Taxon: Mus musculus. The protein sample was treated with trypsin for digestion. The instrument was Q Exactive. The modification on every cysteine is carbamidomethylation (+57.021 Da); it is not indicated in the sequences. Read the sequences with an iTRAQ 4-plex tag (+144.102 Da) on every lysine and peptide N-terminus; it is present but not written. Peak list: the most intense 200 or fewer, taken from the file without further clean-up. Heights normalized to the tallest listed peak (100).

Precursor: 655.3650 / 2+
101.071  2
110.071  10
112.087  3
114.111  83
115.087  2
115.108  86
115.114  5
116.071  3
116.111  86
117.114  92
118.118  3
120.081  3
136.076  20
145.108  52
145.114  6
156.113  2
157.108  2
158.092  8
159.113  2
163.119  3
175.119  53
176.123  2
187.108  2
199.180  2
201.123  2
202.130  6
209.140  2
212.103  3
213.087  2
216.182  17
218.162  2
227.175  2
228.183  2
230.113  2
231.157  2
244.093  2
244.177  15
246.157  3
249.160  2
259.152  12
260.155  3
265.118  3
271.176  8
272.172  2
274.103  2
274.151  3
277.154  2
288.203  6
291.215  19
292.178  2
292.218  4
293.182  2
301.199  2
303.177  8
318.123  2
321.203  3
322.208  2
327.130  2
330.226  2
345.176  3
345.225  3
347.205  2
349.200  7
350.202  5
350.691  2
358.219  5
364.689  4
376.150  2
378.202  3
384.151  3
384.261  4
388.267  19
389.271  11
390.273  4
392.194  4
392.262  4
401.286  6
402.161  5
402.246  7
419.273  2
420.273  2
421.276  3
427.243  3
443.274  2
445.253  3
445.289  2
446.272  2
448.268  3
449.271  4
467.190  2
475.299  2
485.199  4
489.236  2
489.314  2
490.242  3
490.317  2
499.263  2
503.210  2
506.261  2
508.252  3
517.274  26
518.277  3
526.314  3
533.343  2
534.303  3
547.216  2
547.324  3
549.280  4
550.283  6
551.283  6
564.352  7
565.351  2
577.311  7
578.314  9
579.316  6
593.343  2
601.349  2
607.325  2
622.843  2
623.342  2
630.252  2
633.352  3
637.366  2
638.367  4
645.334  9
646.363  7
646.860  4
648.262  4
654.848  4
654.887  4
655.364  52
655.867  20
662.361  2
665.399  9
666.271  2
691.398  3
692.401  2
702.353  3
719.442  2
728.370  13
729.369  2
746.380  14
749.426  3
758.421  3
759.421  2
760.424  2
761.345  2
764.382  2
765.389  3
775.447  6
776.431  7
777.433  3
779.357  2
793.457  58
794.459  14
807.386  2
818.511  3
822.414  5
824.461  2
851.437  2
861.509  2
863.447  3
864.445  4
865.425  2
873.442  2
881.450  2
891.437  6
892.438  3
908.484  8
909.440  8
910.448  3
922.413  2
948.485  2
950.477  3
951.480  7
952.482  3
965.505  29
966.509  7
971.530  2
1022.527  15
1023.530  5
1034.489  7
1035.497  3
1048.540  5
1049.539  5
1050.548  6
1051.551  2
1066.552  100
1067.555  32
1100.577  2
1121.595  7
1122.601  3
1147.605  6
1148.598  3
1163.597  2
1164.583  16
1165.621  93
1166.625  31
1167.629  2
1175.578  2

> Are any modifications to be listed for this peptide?
No, there is none to report.

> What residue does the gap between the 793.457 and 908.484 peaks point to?
Measured gap 115.027 versus residue mass 115.027: a match to aspartate (D).

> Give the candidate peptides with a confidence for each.
VTGDQTYLLR
Estimated probability: 99%

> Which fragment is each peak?
1066.55 -> y_9+, 117.11 -> reporter ion, 115.11 -> reporter ion, 116.11 -> reporter ion, 114.11 -> reporter ion, 793.46 -> y_6+, 175.12 -> y_1+, 145.11 -> intact tag, 655.36 -> precursor++, 1067.56 -> y_9+ isotope, 965.51 -> y_8+, 517.27 -> b_4+, 655.87 -> precursor++ isotope, 136.08 -> imm. Y, 216.18 -> a_1+, 1022.53 -> b_8+, 244.18 -> b_1+, 794.46 -> y_6+ isotope, 746.38 -> b_6+, 728.37 -> b_6-H2O+, 645.33 -> b_5+, 665.40 -> y_5+, 271.18 -> y_2-NH3+, 909.44 -> b_7+, 908.48 -> y_7+, 158.09 -> y_1-NH3+, 776.43 -> y_6-NH3+, 966.51 -> y_8+ isotope, 646.36 -> precursor-H2O++, 564.35 -> y_4+, 402.25 -> b_3+, 891.44 -> b_7-H2O+, 1050.55 -> y_9-H2O+ 2nd isotope, 775.45 -> y_6-H2O+, 288.20 -> y_2+, 401.29 -> y_3+, 1048.54 -> y_9-H2O+, 1049.54 -> y_9-H2O+ isotope, 1023.53 -> b_8+ isotope, 115.11 -> reporter ion, 402.16 -> int(TGDQ), 646.86 -> precursor-H2O++ isotope, 384.26 -> y_3-NH3+, 118.12 -> reporter ion isotope, 345.23 -> b_2+, 777.43 -> y_6-NH3+ isotope, 378.20 -> int(TYL), 212.10 -> int(QT-H2O), 518.28 -> b_4+ isotope, 892.44 -> b_7-H2O+ isotope, 910.45 -> b_7+ isotope, 112.09 -> imm. R-NH3, 265.12 -> int(TY), 547.32 -> y_4-NH3+, 176.12 -> y_1+ isotope, 565.35 -> y_4+ isotope, 506.26 -> int(QTYL), 249.16 -> int(YL-CO), 881.45 -> a_7+, 199.18 -> int(LL-CO), 277.15 -> int(YL), 1051.55 -> y_9-H2O+ 3rd isotope, 227.18 -> int(LL), 101.07 -> imm. Q, 729.37 -> b_6-H2O+ isotope, 230.11 -> int(QT), 157.11 -> y_1-H2O+, 244.09 -> int(DQ), 499.26 -> b_4-H2O+, 948.49 -> y_8-NH3+, 274.10 -> int(TGD)

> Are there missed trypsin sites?
No missed cleavages.

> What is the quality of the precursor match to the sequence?
The mass error is -0.4 ppm, as the calculated m/z is 655.3653.

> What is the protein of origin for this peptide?
LanC-like protein 2 (Lancl2, Q9JJK2), residues 119 to 128.